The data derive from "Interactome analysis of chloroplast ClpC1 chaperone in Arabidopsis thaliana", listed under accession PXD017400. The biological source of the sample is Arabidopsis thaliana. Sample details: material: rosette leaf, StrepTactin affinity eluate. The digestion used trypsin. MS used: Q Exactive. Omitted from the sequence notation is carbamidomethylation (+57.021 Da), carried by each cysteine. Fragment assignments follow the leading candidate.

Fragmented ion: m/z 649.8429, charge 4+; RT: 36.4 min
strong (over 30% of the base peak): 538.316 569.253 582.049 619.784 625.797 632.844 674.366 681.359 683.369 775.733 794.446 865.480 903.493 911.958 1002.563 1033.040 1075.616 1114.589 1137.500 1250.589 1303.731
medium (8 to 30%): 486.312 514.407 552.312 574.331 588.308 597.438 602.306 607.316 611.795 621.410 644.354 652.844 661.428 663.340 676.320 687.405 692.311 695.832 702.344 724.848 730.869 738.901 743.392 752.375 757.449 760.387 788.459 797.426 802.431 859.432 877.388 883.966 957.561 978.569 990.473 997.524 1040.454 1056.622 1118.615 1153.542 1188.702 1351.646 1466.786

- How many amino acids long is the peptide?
  Its length is 22 residues.

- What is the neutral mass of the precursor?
  2595.342 Da, found by subtracting 1.00728 from the m/z and multiplying the difference by 4.

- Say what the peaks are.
  552.31: y4+
681.36: y5+ +E
794.45: y6+ +L
865.48: y7+ +A
978.57: y8+ +L
1075.62: y9+ +P
538.32: y9++
1188.70: y10+ +L
1303.73: y11+ +D
1466.79: y12+ +Y
802.43: y13++ +H
883.97: y14++ +Y
997.52: y16++ +NL
1033.04: y17++ +A
1114.59: y18++ +Y
743.39: y18+++
775.73: y19+++ +P
607.32: y20++++ +T
663.34: y5-H2O+
695.83: b12-H2O++
752.38: b13-H2O++

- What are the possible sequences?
  GITPYANLYHYDLPLALENKYK (prob. 99%)
Probable co-eluting peptide: IALVDTLASQIR (2+, m/z 650.39): y5+ 574.33, y7+ 788.46, y8+ 903.49, y9+ 1002.56